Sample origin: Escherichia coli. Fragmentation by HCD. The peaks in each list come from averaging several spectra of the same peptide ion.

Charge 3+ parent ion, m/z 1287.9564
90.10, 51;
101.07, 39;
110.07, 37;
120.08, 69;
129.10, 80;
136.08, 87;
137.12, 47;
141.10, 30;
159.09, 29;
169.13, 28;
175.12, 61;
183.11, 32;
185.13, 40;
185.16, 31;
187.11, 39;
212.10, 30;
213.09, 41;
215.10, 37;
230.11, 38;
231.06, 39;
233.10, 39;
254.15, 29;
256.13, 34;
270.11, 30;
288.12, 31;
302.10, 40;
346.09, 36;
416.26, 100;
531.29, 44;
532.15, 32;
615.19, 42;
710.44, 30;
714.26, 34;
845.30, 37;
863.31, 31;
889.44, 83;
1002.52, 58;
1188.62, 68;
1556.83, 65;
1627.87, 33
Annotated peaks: 416.26 y3; 889.44 y7; 1188.62 y10; 1556.83 y14; 175.12 y1; 1002.52 y8; 531.29 y4; 302.10 internal DGE; 187.11 a2; 101.07 imm. Q; 845.30 b8-H2O; 215.10 b2; 346.09 internal DDD; 714.26 b7-H2O; 256.13 internal PAS; 1627.87 y15; 288.12 internal GET; 863.31 b8; 270.11 internal GET-H2O
Rank 1: VDDDGETMVVTASSVEQN[Deamidated]LKDAPASISVITQEDLQR, probability 90%
Mods: deamidation on N18 | Elemental formula: C160H265N43O65S | Calculated monoisotopic mass: 3860.8473 Da | Matched intensity: 51% | Taxon: Escherichia coli